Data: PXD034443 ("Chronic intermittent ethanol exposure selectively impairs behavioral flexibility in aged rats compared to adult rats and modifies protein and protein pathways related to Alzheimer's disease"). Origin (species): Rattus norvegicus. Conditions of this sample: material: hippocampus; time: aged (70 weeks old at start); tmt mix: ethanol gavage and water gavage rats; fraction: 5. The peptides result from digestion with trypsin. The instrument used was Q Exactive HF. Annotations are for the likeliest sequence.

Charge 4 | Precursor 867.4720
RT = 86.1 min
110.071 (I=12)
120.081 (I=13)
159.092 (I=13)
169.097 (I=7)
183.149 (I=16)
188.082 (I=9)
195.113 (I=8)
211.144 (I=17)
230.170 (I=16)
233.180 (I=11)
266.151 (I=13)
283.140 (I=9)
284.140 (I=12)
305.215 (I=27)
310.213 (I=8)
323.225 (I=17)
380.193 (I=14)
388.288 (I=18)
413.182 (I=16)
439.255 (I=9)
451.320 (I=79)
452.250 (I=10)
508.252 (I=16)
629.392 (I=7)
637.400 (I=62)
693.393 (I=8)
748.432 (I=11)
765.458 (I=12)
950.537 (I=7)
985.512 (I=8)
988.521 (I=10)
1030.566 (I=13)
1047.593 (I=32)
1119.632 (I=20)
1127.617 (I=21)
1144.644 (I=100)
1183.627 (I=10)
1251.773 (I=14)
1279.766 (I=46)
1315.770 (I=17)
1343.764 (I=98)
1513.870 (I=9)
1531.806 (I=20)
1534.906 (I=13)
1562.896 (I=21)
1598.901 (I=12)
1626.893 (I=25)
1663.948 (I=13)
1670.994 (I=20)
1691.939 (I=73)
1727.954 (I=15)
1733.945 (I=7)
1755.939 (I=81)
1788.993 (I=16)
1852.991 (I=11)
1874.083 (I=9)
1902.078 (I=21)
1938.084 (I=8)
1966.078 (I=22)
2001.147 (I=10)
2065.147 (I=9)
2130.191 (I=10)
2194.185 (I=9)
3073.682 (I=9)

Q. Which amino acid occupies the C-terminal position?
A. The residue is lysine (K).

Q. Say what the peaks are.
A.
| m/z | ion |
|---|---|
| 451.32 | y1 +K(tmtpro) |
| 637.40 | y2 +W |
| 765.46 | y3 +Q |
| 950.54 | y5 +AN |
| 1047.59 | y6 +P |
| 1144.64 | y7 +P |
| 452.25 | b1 +(tmtpro)-M(ox) |
| 693.39 | b3 +LQ |
| 1343.76 | b5 +W(diox)K(tmtpro) |
| 1626.89 | b7 +PW |
| 1755.94 | b8 +E |
| 1852.99 | b9 +P |
| 1966.08 | b10 +L |
| 2065.15 | b11 +V |
| 2194.19 | b12 +E |
| 748.43 | y3-17 |
| 1030.57 | y6-17 |
| 1127.62 | y7-17 |
| 629.39 | b3-64 |
| 1279.77 | b5-64 |
| 1562.90 | b7-64 |
| 1691.94 | b8-64 |
| 1788.99 | b9-64 |
| 1902.08 | b10-64 |
| 2001.15 | b11-64 |
| 2130.19 | b12-64 |
| 1315.77 | a5 |
| 1598.90 | a7 |
| 1727.95 | a8 |
| 1938.08 | a10 |
| 1733.95 | parent(2+) |
| 169.10 | int(PA) |
| 183.15 | int(PL-28) |
| 195.11 | int(PP) |
| 211.14 | int(PL) |
| 266.15 | int(PPA) |
| 283.14 | int(PAN) |
| 284.14 | int(PW) |
| 310.21 | int(PLV) |
| 380.19 | int(PPAN) |
| 413.18 | int(PWE) |
| 439.26 | int(EPLV) |
| 508.25 | int(PPANQ) |
| 159.09 | W immonium |
| 305.22 | cleaved tag |

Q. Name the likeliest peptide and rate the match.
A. (tmtpro)-M(ox)LQW(diox)K(tmtpro)PWEPLVEEPPANQWK(tmtpro)
Confidence in the match: 85%

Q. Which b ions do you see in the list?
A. b1, b3, b5, b7, b8, b9, b10, b11 and b12.